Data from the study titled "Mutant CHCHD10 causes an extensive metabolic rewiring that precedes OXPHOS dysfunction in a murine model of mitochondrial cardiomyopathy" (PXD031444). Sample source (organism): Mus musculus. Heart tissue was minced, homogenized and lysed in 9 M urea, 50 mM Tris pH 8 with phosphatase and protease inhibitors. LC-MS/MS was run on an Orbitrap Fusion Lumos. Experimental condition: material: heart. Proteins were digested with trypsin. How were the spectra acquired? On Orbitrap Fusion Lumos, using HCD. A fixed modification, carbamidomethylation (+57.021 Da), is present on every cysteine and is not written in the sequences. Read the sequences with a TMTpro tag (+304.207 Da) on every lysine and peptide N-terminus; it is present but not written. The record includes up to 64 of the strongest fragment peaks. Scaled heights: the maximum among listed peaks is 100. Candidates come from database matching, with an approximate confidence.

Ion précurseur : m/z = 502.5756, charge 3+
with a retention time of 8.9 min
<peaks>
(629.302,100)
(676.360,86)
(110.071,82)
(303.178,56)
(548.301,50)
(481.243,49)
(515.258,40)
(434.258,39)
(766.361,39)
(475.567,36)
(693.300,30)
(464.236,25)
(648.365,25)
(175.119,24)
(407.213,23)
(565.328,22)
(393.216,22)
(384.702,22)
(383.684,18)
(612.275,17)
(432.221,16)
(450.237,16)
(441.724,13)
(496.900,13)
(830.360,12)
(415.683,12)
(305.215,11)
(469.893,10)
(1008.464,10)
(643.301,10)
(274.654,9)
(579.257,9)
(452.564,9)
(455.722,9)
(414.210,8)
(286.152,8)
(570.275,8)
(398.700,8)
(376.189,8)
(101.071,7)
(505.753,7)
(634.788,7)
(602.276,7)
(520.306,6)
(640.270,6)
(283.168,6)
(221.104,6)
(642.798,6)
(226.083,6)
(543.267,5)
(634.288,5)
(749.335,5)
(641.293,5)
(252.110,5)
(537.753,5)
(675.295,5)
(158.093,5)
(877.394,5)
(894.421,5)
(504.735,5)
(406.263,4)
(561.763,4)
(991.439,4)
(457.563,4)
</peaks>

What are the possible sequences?
* ENQHNM[Oxidation]EQR | 99%

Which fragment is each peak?
immonium Q at 101.071, immonium H at 110.071, y(1)-NH3 at 158.093, y(1) at 175.119, HN internal at 252.110, y(2)-NH3 at 286.152, y(2) at 303.178, tag ion at 305.215, y(6)-CH4SO++ at 383.684, b(4)-NH3++ at 398.700, a(1) at 406.263, b(4)++ at 407.213, y(3)-H2O at 414.210, y(6)++ at 415.683, y(3) at 432.221, b(1) at 434.258, b(5)-NH3++ at 455.722, b(5)++ at 464.236, precursor-CH4SO+++ at 481.243, precursor-NH3+++ at 496.900, y(4)-CH4SO at 515.258, a(2) at 520.306, b(6)++ at 537.753, b(2) at 548.301, y(4) at 579.257, b(7)++ at 602.276, y(5)-CH4SO at 629.302, a(3) at 648.365, y(5)-H2O at 675.295, b(3) at 676.360, y(5) at 693.300, y(6)-CH4SO at 766.361, y(6) at 830.360, y(7)-CH4SO at 894.421, y(8)-CH4SO at 1008.464

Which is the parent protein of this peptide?
Caveolae-associated protein 2 (Cavin2, Q63918), residues 74 to 82.

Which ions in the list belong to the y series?
y1, y2, y3, y4, y5 and y6.

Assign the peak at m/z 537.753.
You are looking at b(6)++ at m/z 537.753, which corresponds to the first 6 residues (ENQHNM), charge 2+.

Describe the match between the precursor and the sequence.
The theoretical value, m/z 502.5744, yields a relative error of +2.4 ppm.